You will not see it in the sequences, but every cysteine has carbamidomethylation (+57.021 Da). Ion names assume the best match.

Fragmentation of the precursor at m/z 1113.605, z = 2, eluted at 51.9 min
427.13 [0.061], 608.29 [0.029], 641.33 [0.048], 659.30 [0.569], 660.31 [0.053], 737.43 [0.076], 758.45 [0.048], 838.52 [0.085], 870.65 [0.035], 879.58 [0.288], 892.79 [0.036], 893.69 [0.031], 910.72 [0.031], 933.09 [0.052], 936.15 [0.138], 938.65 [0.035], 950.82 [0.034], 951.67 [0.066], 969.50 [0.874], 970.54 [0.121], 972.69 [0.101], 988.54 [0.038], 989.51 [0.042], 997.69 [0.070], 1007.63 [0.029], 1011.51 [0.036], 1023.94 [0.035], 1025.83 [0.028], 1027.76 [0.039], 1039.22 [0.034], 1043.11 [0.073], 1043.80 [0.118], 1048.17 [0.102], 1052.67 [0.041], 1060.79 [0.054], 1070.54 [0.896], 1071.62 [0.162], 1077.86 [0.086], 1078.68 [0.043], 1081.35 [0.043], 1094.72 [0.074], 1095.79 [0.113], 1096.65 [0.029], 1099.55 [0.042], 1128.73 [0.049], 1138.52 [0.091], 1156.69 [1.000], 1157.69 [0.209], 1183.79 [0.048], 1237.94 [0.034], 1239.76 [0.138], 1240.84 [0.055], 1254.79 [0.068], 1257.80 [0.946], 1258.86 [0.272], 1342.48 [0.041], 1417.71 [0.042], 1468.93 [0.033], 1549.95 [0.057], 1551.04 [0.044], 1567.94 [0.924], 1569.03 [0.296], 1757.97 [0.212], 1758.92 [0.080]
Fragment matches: {"y6": 659.30, "y7": 758.45, "y9": 969.50, "y10": 1070.54, "y11": 1183.79, "y12": 1254.79, "y13": 1417.71, "y16": 1757.97, "y16(2+)": 879.58, "y17(2+)": 936.15, "b8": 972.69, "b9": 1043.80, "b10": 1156.69, "b11": 1257.80, "b13": 1468.93, "b14": 1567.94, "b17(2+)": 933.09, "b19(2+)": 1048.17, "y6-H2O": 641.33, "y10-H2O": 1052.67, "b11-H2O": 1239.76, "b14-H2O": 1549.95, "a10": 1128.73, "y6 isotope": 660.31, "y9 isotope": 970.54, "y10 isotope": 1071.62, "b10 isotope": 1157.69, "b11 isotope": 1258.86, "b14 isotope": 1569.03, "y16 isotope": 1758.92}
Possible peptides:
- ELLIPRSYAITPNVPEAETL (0.99)
Mods: none | Calculated monoisotopic mass: 2225.1943 Da | Bond coverage: 11 of 19 | Protein: Hydroxymethylpyrimidine/phosphomethylpyrimidine kinase (thiD, O31620) | Residues: 127-146 | Protein's organism: Bacillus subtilis | Neutral mass: 2225.195 Da | Residues the ladder does not order: E1-L3, P5-S7, P12-N13, P15-A17, E18-T19

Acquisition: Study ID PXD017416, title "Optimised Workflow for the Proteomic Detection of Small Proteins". Organism: Bacillus subtilis subsp. subtilis str. 168. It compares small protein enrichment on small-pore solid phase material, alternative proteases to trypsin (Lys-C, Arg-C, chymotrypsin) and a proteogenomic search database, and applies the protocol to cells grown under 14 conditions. Sample details: strain: 168 trp+; material: cells (intracellular proteins); extract: Lys-C digest; method: LTQ Orbitrap Elite, CID. Proteins were subjected to digestion with trypsin. The experiment used CID for fragmentation. Low-resolution MS/MS; allow 0.5 m/z on fragment masses.